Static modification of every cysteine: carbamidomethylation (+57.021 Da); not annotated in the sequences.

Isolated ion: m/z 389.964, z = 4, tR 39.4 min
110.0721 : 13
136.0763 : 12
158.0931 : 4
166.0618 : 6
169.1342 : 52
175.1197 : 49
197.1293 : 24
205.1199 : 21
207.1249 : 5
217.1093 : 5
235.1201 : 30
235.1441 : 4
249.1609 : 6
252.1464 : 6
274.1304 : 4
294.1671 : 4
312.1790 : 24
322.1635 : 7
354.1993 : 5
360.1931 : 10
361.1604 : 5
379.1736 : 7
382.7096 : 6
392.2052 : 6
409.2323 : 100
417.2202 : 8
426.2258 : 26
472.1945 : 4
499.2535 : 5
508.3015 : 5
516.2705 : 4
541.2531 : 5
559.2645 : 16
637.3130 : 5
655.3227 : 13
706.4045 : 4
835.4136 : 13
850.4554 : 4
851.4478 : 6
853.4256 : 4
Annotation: 175.12 (y1 +R); 312.18 (y2 +H); 409.23 (y3 +P); 205.12 (y3++); 508.30 (y4 +V); 706.40 (y6 +PT); 850.46 (y8 +GS); 197.13 (b2 +PV); 360.19 (b3 +Y); 354.20 (b6++ +LPH); 382.71 (b7++ +G); 851.45 (b8 +S); 426.23 (b8++); 158.09 (y1-NH3); 294.17 (y2-H2O); 392.21 (y3-NH3); 417.22 (b8-H2O++); 516.27 (b10-H2O++); 169.13 (a2); 207.12 (internal PH-CO); 235.12 (internal PH); 379.17 (internal PHGS); 110.07 (imm. H); 136.08 (imm. Y)
Interpretation: PVYLPHGSPTVPHR, 0.99
Calculated monoisotopic mass: 1555.8259 Da | Protein: Protein fuzzy homolog (FUZ, Q9BT04) | Protein positions: 221-234 | Organism: Homo sapiens | Precursor neutral mass: 1555.827 Da | Stretches of unproven order: P1-V2, L4-H6, P9-T10

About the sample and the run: The sample under study is from Homo sapiens. For these spectra the fragmentation method was HCD.